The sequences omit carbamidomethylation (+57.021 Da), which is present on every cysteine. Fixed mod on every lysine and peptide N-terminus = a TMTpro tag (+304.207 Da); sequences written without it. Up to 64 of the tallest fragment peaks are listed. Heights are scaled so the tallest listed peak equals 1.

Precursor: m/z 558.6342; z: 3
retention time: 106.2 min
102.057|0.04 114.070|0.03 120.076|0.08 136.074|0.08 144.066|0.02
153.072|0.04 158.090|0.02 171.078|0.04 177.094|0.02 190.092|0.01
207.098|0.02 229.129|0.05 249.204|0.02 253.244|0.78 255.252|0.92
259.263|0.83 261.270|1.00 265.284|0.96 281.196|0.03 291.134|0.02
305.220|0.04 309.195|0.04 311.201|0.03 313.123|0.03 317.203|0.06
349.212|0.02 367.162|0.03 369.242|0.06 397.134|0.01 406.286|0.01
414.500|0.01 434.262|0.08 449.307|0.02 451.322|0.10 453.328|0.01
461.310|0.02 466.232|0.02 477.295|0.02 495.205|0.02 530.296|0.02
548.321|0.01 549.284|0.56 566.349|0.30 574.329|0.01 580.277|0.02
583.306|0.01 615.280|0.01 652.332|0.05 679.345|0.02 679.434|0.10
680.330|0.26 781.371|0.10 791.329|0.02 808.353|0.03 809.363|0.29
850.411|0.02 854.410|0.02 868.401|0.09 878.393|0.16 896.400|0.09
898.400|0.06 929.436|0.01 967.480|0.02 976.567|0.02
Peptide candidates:
#1 EDMESVLDK - 0.99
Mods: only the fixed ones; Monoisotopic mass: 1672.8839 Da; Mass error: -1.9 ppm; Intensity explained: 27%; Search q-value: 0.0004; Protein: Signal recognition particle receptor subunit alpha (Srpra, G3HFJ5); Location: 334-342; Organism: Cricetulus griseus; Precursor neutral mass: 1672.881 Da; Order not fixed by the main ion series: none
Fragment ions:
mz,ion
549.284,b2
566.349,y2
809.363,b4
680.330,b3
878.393,b5-H2O
679.434,y3
781.371,a4
451.322,y1
896.400,b5
434.262,b1
652.332,a3
102.057,Imm-E
976.567,y6-H2O

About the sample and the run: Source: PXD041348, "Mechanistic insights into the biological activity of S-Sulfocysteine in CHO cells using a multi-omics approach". Organism: Cricetulus griseus. Conditions of this sample: run type: fraction series; strain: CHO-K1 GS; material: cells; extract: tryptic peptides, high pH reversed-phase fraction; fraction: fraction 1. Digestion enzyme: trypsin. Which instrument? timsTOF Pro.